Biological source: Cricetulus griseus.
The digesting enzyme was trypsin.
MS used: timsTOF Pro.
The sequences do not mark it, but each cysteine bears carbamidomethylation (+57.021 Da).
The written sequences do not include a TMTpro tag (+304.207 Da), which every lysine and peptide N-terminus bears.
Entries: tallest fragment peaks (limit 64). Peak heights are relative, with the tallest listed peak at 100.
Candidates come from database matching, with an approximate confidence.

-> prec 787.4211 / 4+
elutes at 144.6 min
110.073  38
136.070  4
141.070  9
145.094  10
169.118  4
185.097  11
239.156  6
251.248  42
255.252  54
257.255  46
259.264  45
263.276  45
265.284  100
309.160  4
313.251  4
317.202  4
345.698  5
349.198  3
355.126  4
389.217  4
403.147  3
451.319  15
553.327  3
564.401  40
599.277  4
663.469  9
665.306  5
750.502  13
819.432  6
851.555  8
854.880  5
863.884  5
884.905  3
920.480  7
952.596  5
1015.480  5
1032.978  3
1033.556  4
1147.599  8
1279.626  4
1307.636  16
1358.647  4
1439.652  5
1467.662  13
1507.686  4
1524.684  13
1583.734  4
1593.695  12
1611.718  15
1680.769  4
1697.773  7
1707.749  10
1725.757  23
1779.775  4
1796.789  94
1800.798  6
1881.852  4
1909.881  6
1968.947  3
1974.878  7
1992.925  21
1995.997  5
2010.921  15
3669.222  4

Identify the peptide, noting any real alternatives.
1) TFHETLNCCGSNALTALTTSVLK	99%

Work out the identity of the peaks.
451.319: y(1); 564.401: y(2); 663.469: y(3); 750.502: y(4); 851.555: y(5); 952.596: y(6); 553.327: b(2); 345.698: b(3)^2; 819.432: b(4); 920.480: b(5); 1033.556: b(6); 1147.599: b(7); 1307.636: b(8); 1467.662: b(9); 1524.684: b(10); 1611.718: b(11); 1725.757: b(12); 1796.789: b(13); 1909.881: b(14); 2010.921: b(15); 1593.695: b(11)-H2O; 1707.749: b(12)-H2O; 854.880: b(12)-NH3^2; 1779.775: b(13)-NH3; 1992.925: b(15)-H2O; 1032.978: b(16)-NH3^2; 1697.773: a(12); 110.073: imm H

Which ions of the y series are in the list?
y1, y2, y3, y4, y5 and y6.

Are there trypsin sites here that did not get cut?
No site was missed.